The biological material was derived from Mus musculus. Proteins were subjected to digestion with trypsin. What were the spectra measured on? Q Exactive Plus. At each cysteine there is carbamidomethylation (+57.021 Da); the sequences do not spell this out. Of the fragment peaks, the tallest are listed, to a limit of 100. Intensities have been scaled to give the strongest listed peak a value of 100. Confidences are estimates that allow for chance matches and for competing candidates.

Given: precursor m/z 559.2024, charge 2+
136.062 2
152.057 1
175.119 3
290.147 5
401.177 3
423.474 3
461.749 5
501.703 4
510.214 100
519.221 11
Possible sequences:
1. REDS[Phospho]MEDR: 90%
Mods: phosphorylation on S4
Chemical formula: C38H65N14O21PS
Cleavages seen: 3 of 7
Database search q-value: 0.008
Protein's organism: Mus musculus
Residues whose order the peaks leave open: R1-D3, S4-E6
Assigned peaks:
- 175.119: y1+
- 290.147: y2+
- 401.177: b3+
- 510.214: precursor-H3PO4++